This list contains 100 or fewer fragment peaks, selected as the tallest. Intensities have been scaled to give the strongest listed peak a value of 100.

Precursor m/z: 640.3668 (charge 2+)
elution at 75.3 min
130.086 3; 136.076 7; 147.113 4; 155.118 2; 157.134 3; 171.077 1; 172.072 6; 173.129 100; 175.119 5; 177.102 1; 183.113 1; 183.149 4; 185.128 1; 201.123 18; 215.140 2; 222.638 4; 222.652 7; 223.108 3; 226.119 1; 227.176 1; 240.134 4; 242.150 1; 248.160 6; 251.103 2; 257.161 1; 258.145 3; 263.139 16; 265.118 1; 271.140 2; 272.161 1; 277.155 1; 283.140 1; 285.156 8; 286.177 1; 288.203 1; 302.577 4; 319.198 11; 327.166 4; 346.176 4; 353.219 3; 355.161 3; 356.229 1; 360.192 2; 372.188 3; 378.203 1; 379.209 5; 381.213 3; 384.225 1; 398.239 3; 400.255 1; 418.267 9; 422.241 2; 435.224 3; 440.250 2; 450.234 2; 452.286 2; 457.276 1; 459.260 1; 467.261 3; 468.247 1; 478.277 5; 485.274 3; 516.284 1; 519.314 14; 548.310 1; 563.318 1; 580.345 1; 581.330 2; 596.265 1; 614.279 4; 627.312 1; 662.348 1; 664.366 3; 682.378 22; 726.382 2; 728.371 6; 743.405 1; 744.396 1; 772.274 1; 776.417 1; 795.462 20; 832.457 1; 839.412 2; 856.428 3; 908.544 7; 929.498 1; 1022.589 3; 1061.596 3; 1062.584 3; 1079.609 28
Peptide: TVGNLLYTVATK
Assignment confidence: firm
Monoisotopic mass: 1278.7184 Da
Explained intensity: 72%
Cleavages seen: 10 of 11
Taxon: Cajanus cajan
Order not fixed by the main ion series: T1-V2
Marked peaks:
| m/z | ion |
|---|---|
| 130.086 | y1-NH3 |
| 136.076 | immonium Y |
| 147.113 | y1 |
| 172.072 | GN internal |
| 173.129 | a2 |
| 183.113 | b2-H2O |
| 201.123 | b2 |
| 227.176 | LL internal |
| 240.134 | b3-H2O |
| 248.160 | y2 |
| 258.145 | b3 |
| 265.118 | YT internal |
| 271.140 | VGN internal |
| 272.161 | TVA internal |
| 277.155 | LY internal |
| 285.156 | GNL internal |
| 319.198 | y3 |
| 355.161 | b4-NH3 |
| 360.192 | LYT-H2O internal |
| 372.188 | b4 |
| 378.203 | LYT internal |
| 384.225 | VGNL internal |
| 398.239 | GNLL internal |
| 400.255 | y4-H2O |
| 418.267 | y4 |
| 435.224 | YTVA internal |
| 457.276 | a5 |
| 467.261 | b5-H2O |
| 468.247 | b5-NH3 |
| 485.274 | b5 |
| 519.314 | y5 |
| 580.345 | b6-H2O |
| 581.330 | b6-NH3 |
| 664.366 | y6-H2O |
| 682.378 | y6 |
| 743.405 | b7-H2O |
| 744.396 | b7-NH3 |
| 795.462 | y7 |
| 908.544 | y8 |
| 1022.589 | y9 |
| 1061.596 | y10-H2O |
| 1062.584 | y10-NH3 |
| 1079.609 | y10 |

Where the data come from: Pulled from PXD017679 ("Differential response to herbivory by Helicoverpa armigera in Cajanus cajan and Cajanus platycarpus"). The biological material was derived from Cajanus cajan. The sample: material: leaf. enzyme=trypsin. The mass spectrometer used for acquisition was Q Exactive HF.